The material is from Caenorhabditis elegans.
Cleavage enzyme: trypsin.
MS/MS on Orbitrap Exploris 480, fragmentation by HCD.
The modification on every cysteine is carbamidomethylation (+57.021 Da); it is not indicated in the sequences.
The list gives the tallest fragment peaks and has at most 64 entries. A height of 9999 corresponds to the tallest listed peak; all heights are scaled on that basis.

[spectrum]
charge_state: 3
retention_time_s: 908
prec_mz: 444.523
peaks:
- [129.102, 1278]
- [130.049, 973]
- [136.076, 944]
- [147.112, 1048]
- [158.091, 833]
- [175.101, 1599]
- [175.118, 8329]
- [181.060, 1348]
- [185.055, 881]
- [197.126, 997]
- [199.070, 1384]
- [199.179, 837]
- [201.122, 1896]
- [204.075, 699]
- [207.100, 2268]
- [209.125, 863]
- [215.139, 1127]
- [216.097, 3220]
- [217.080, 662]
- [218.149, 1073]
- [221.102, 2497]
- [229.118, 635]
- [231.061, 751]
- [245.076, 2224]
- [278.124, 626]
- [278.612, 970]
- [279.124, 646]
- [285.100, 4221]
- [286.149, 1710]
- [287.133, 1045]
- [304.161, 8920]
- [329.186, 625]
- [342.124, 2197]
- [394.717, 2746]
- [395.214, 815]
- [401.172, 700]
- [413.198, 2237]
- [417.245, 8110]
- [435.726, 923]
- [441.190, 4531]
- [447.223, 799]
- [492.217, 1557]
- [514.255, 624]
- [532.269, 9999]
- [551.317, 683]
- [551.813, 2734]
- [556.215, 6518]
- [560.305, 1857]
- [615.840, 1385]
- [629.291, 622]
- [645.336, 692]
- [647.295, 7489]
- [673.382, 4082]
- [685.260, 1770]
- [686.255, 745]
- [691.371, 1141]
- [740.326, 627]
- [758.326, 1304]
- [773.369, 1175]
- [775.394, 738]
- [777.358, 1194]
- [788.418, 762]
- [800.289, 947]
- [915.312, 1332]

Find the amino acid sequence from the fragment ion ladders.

From precursor m/z 444.523 and charge 3+, the neutral mass comes to 1330.547 Da.

The y-ion series, read from the C-terminus, with a start of 19.018 (water plus a proton):
y1 175.118: +156.100 = R
y2 304.161: +129.043 = E
y3 417.245: +113.084 = L/I
y4 532.269: +115.024 = D
y5 647.295: +115.026 = D
How far from the last y ion to MH+? 684.26 = residues left unassigned

b fragments, read from the N-terminus, starting with one proton (1.007):
b2 285.100: +284.093 = a gap that could be H + M(+15.99)
b3 342.124: +57.024 = G
b4 441.190: +99.066 = V
b5 556.215: +115.025 = D
b6 685.260: +129.045 = E
b7 800.289: +115.029 = D
b8 915.312: +115.023 = D
Remainder from the last b ion to MH+ minus water: 398.23 = residues left unassigned

What the steps support is (284.093 Da)GVDEDDLER; they leave the rest open. Each L may be isoleucine.

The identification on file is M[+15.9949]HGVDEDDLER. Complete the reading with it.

284.093 Da is M[+15.9949]H, whose residues add up to 284.094.
Whole peptide: calculated 1330.546 Da, measured 1330.547.

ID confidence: almost certain
Ion assignments: 158.091 y1-NH3, 175.118 y1, 201.122 int. DL-CO, 209.125 y3²⁺, 217.080 int. DE-CO, 221.102 b4²⁺, 229.118 int. DL, 231.061 int. DD, 245.076 int. DE, 278.124 b3-CH4SO, 278.612 b5²⁺, 285.100 b2, 286.149 y2-H2O, 287.133 y2-NH3, 304.161 y2, 342.124 b3, 413.198 a4, 417.245 y3, 441.190 b4, 492.217 b5-CH4SO, 514.255 y4-H2O, 532.269 y4, 556.215 b5, 629.291 y5-H2O, 647.295 y5, 685.260 b6, 758.326 y6-H2O, 800.289 b7, 915.312 b8